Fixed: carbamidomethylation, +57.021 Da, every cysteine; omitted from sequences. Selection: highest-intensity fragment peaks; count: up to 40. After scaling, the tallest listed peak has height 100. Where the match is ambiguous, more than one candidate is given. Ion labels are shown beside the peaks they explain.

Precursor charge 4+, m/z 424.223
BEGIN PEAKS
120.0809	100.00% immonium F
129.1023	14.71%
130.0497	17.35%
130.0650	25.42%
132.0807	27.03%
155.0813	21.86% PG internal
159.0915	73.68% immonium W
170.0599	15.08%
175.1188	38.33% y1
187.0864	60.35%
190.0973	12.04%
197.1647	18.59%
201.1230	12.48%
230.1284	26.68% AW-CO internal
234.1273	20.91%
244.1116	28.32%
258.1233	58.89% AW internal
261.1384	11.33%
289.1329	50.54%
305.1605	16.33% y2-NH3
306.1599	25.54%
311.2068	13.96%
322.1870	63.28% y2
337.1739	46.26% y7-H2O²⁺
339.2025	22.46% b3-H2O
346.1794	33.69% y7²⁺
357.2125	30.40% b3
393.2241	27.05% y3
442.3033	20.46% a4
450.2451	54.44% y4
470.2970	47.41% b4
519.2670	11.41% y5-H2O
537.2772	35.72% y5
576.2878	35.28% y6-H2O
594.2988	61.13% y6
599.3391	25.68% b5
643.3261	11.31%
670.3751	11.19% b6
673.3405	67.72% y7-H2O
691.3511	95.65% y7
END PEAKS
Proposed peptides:
1. KLDLEAWFPGSGAFR [99%]
Molecular formula: C80H116N20O21 | Monoisotopic mass: 1692.8624 Da | Backbone bonds with an ion: 11 of 14 | Protein match: Serine--tRNA ligase, cytoplasmic (SARS1, P49591) | Location: 376-390 | Species: Homo sapiens | Neutral mass: 1692.863 Da | Stretches of unproven order: K1-D3, W7-F8

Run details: Origin (species): Homo sapiens. Digest: trypsin. Peptide fragmentation: HCD.